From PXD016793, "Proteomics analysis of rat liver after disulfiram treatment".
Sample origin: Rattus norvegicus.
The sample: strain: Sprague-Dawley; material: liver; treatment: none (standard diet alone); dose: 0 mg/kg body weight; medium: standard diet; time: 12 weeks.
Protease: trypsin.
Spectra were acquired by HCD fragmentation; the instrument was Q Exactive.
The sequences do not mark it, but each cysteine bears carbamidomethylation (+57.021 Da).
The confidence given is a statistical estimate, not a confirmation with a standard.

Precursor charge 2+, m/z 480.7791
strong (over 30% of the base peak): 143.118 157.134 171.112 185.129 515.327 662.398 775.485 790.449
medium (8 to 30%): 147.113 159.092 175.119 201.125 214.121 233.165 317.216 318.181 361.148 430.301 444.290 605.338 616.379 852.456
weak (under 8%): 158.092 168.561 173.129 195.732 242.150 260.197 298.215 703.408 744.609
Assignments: y1 at 147.113 | y2 at 260.197 | y3 at 317.216 | y4 at 430.301 | y5 at 616.379 | y6 at 703.408 | y7 at 790.449 | b2 at 171.112 | a2 at 143.118 | int LS-CO at 173.129 | int LS at 201.125 | int SSW at 361.148 | immonium W at 159.092
What it could be: {"GLSSWLGLK": "99%"}
Monoisotopic mass: 959.5440 Da
Mass error: -0.4 ppm
Source protein: Synapse-associated protein 1 (Syap1, A6K2N4)
Protein positions: 4-12
Order not fixed by the main ion series: G1-L2